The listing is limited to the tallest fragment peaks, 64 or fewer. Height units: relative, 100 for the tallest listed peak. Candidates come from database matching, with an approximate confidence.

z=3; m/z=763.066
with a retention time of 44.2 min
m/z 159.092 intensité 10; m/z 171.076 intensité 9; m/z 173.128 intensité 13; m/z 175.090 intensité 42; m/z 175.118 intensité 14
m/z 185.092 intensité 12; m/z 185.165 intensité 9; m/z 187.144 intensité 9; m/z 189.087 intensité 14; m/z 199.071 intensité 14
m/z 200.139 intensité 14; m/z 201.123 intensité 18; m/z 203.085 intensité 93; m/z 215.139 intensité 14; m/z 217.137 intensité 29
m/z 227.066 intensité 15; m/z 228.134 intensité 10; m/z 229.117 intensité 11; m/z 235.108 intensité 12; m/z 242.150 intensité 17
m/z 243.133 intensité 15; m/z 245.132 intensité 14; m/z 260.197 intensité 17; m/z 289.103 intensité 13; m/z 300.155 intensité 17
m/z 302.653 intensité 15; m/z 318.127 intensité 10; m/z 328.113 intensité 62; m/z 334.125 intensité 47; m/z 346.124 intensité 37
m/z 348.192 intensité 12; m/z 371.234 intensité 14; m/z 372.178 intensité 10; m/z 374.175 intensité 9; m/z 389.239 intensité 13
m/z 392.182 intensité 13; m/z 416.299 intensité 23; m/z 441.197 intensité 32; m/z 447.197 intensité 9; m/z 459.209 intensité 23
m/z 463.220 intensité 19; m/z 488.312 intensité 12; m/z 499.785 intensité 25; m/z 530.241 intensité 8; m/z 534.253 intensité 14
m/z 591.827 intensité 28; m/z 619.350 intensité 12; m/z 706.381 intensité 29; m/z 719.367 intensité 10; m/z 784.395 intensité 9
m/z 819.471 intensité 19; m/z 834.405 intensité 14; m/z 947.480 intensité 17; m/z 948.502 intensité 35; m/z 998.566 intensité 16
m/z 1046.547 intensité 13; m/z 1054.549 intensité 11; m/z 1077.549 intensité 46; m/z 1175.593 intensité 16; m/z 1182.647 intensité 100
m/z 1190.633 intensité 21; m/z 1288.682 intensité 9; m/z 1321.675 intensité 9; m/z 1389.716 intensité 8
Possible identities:
1. [Acetyl]-SDTLADLYAIPSPEQLDIRK (high)
Calculated mass: 2286.1743 Da
Backbone bonds with an ion: 6 of 19
Protein match: Cat eye syndrome critical region protein 5 (EmuJ_000771600, A0A068YD55)
Residues: 2-21
Taxon: Echinococcus multilocularis
Observed mass: 2286.176 Da
Residues whose order the peaks leave open: S1-T3, D6-I10, P11-S12, P13-D17, I18-K20
What each peak is: 200.139 -> y3-NH3(2+) | 227.066 -> b2-H2O | 300.155 -> internal-LAD | 318.127 -> a3 | 328.113 -> b3-H2O | 346.124 -> b3 | 348.192 -> internal-LYA | 392.182 -> internal-DLY | 416.299 -> y3 | 441.197 -> b4-H2O | 459.209 -> b4 | 463.220 -> internal-ADLY | 499.785 -> y8(2+) | 530.241 -> b5 | 591.827 -> y10(2+) | 998.566 -> y8 | 1182.647 -> y10

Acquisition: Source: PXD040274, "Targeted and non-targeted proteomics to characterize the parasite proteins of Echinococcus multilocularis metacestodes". The sample is from Echinococcus multilocularis. Experimental condition: material: metacestode vesicle tissue; method: nanoLC C18, Q Exactive, data-dependent label-free. The digestion used trypsin. Method used for fragmentation: HCD.